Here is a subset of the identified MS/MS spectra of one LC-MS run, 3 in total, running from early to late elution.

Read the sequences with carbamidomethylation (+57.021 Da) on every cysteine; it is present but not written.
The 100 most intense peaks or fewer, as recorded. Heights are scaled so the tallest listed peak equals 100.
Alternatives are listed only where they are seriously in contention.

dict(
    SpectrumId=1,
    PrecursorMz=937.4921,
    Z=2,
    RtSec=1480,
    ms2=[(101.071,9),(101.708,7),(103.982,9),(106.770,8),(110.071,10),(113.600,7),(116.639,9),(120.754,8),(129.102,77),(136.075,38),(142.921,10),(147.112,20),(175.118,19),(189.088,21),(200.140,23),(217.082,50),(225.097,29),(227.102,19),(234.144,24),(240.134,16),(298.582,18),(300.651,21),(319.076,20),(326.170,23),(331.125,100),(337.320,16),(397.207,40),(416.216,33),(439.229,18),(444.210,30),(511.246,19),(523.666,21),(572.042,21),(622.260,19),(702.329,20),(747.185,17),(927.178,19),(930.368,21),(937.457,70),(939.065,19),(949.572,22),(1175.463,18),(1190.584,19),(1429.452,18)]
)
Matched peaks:
- y1 +K, 147.112
- y2 +S, 234.144
- y3 +Y, 397.207
- y4 +N, 511.246
- b2 +SE, 217.082
- b3 +N, 331.125
- b4 +L, 444.210
- y1-H2O, 129.102
- b8-H2O^2, 439.229
- a2, 189.088
- a4, 416.216
- Q immonium, 101.071
- H immonium, 110.071
- Y immonium, 136.075
Peptide: SENLVKSHVQLQNYSK
How sure: 0.90
Elemental formula: C81H132N24O27; Stretches of unproven order: S1-E2, V5-Q12

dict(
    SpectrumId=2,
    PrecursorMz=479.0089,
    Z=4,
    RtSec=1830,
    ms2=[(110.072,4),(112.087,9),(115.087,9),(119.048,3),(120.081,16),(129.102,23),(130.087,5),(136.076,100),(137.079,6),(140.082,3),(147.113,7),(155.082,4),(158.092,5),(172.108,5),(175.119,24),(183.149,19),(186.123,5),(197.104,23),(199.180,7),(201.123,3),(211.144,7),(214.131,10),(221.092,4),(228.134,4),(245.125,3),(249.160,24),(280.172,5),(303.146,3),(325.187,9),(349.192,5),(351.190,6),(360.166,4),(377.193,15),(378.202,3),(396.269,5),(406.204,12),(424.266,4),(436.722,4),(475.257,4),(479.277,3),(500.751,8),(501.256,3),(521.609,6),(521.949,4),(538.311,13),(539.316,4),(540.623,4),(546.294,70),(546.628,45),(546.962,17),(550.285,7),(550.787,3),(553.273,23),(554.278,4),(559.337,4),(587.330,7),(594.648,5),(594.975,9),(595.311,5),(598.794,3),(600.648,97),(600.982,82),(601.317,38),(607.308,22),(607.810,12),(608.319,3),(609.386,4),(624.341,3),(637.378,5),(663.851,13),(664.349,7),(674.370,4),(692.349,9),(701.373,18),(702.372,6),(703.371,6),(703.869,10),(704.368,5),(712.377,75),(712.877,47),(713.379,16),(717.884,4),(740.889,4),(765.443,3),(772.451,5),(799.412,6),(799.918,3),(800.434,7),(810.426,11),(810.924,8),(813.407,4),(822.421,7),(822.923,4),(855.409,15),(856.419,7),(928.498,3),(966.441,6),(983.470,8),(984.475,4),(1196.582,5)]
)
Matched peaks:
- y1 +R, 175.119
- y4 +GSS, 406.204
- y5 +F, 553.273
- y7^2 +YR, 436.722
- y8^2 +Q, 500.751
- y9^2 +V, 550.285
- y10^2 +N, 607.308
- y11^2 +I, 663.851
- y12^2 +P, 712.377
- y12^3, 475.257
- y14^3 +GR, 546.294
- y15^3 +Y, 600.648
- b5, 587.330
- y1-NH3, 158.092
- y2-NH3, 245.125
- y6-NH3, 692.349
- y7-NH3, 855.409
- y8-NH3, 983.470
- y10-NH3, 1196.582
- y10-NH3^2, 598.794
- y12-H2O^2, 703.371
- y12-NH3^2, 703.869
- y14-NH3^2, 810.426
- a2, 249.160
- a5, 559.337
- int(PI-CO), 183.149
- int(PI), 211.144
- int(GR), 214.131
- int(YG), 221.092
- int(IN), 228.134
- int(PIN), 325.187
- int(YGR), 377.193
- int(GRPI), 424.266
- R-NH3 immonium, 112.087
- F immonium, 120.081
- Y immonium, 136.076
- Y immonium+i, 137.079
- y8^2+i, 501.256
- y14^3+i, 546.628
- y14^3+2i, 546.962
- y9^2+i, 550.787
- y5+i, 554.278
- y15^3+i, 600.982
- y15^3+2i, 601.317
- y10^2+i, 607.810
- y11^2+i, 664.349
- y12-NH3^2+i, 704.368
- y12^2+i, 712.877
- y12^2+2i, 713.379
- y14-NH3^2+i, 810.924
- y7-NH3+i, 856.419
- y8-NH3+i, 984.475
Peptide: LYGRPINVQYRFGSSR
How sure: 0.99
Elemental formula: C86H133N27O23; Stretches of unproven order: G3-R4, Y10-R11, G13-S15

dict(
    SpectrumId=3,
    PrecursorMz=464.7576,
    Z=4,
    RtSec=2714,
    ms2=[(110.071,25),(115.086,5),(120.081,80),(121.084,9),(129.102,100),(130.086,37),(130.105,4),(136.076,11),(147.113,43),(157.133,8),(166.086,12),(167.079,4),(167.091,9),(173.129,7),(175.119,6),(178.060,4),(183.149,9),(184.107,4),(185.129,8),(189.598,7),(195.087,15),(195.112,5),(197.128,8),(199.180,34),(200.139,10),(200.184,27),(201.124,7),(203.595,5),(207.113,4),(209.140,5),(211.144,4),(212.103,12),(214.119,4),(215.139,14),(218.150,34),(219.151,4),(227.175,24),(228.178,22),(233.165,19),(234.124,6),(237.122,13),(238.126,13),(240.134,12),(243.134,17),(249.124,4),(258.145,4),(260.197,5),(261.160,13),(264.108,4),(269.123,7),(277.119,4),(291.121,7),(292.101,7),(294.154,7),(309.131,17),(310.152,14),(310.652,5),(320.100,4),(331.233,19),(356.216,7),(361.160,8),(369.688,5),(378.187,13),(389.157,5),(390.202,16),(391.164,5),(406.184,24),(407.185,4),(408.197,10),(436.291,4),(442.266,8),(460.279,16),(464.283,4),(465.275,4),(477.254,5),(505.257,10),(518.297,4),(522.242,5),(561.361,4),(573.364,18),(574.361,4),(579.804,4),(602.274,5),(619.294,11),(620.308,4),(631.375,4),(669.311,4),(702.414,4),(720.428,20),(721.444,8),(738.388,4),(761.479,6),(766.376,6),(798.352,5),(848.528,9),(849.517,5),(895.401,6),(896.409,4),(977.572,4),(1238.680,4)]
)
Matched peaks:
- y1 +K, 147.113
- y2 +A, 218.150
- y3 +L, 331.233
- y4 +E, 460.279
- y5 +L, 573.364
- y6 +F, 720.428
- y7 +K, 848.528
- y8 +E, 977.572
- y10 +NF, 1238.680
- b2 +LP, 211.144
- y1-H2O, 129.102
- y1-NH3, 130.086
- y2-H2O, 200.139
- y2-NH3, 201.124
- y4-H2O, 442.266
- y6-H2O, 702.414
- a2, 183.149
- int(PNG), 269.123
- int(GHV), 294.154
- int(NGH), 309.131
- int(LEL), 356.216
- int(FLE), 390.202
- int(NFE), 391.164
- int(PNGH), 406.184
- int(NGHV), 408.197
- int(EKFL), 518.297
- int(PNGHVN), 619.294
- H immonium, 110.071
- F immonium, 120.081
- F immonium+i, 121.084
- y1-H2O+i, 130.105
- y2+i, 219.151
- int(PNGH)+i, 407.185
Peptide: LPNGHVNFEKFLELAK
How sure: 0.99
Elemental formula: C87H134N22O23; Stretches of unproven order: L1-P2, N3-V6, N7-F8

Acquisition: Conditions of this sample: run type: standard. Fragmentation by HCD. Sample: chemically synthesised peptides.